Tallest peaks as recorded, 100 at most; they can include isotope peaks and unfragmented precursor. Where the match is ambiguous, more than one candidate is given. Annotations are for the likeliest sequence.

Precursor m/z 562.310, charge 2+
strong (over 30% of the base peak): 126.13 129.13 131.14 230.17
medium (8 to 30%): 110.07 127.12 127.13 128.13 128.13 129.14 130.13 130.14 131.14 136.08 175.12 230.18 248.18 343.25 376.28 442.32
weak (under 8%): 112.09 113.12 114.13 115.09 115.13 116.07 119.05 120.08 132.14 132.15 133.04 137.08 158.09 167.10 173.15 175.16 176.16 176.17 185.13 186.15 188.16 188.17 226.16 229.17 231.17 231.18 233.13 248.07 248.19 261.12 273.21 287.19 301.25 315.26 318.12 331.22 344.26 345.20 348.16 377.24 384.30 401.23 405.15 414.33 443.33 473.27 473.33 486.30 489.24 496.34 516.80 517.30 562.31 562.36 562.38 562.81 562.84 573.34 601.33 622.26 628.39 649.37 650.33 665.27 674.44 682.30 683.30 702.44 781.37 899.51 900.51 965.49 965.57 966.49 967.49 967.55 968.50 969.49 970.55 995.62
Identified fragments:
175.12 → y1
682.30 → y5
781.37 → y6
343.25 → b1
442.32 → b2
702.44 → b4
158.09 → y1-NH3
318.12 → y2-NH3
405.15 → y3-NH3
665.27 → y5-NH3
315.26 → a1
414.33 → a2
674.44 → a4
562.31 → precursor++
348.16 → int(PYS)
112.09 → immonium R-NH3
133.04 → immonium C(cam)
136.08 → immonium Y
230.17 → whole tag
126.13 → reporter
127.12 → reporter
127.13 → reporter
128.13 → reporter
128.13 → reporter
129.13 → reporter
129.14 → reporter
130.13 → reporter
130.14 → reporter
131.14 → reporter
131.14 → reporter
132.14 → reporter isotope
132.15 → reporter isotope
137.08 → immonium Y isotope
231.17 → whole tag isotope
344.26 → b1 isotope
443.33 → b2 isotope
562.81 → precursor++ isotope
683.30 → y5 isotope
Best match: (tmt)-LVPYSC(cam)R
Estimated confidence: 95%
Calculated mass: 1122.6059 Da | Share of listed intensity explained: 74% | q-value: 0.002 | Organism: Homo sapiens | Observed mass: 1122.605 Da

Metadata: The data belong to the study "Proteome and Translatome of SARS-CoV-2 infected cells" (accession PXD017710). Organism: Homo sapiens. Sample details: run type: fraction series; material: cells; fraction: 5. The protease used was trypsin. Mass spectrometer: Q Exactive HF. Fragmentation method: HCD.